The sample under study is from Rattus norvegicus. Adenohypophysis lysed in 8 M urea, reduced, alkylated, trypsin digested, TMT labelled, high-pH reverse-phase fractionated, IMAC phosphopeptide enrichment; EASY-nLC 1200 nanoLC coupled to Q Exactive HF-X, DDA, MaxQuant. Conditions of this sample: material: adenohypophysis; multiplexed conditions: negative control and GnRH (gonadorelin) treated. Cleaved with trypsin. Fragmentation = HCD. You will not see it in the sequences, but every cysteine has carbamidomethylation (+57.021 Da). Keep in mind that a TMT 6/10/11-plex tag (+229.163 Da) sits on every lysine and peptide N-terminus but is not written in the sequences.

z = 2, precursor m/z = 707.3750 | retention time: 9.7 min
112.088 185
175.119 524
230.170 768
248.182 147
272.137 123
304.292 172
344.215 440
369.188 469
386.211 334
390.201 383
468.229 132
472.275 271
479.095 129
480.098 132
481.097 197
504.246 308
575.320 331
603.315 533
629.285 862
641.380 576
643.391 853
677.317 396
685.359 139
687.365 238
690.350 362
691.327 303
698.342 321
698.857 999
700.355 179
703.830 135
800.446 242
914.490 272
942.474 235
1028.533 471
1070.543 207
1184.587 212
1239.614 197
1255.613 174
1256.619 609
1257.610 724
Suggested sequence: NQTNINNPNR, confident
PTMs: only the fixed ones
Elemental formula: C54[13C]4H97N20[15N]O20
Monoisotopic mass: 1412.7323 Da
Share of listed intensity explained: 42%
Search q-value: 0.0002
Source protein: RCG38975, isoform CRA_a (Vcf2, A6KL67)
Organism: Rattus norvegicus
Peak identities: 112.088 R-NH3 immonium | 175.119 y1 | 230.170 tag ion | 272.137 y2-NH3 | 344.215 b1 | 369.188 y3-NH3 | 386.211 y3 | 472.275 b2 | 687.365 b4 | 698.857 precursor-NH3^2 | 800.446 b5 | 914.490 b6 | 942.474 y8 | 1028.533 b7 | 1070.543 y9 | 1239.614 b9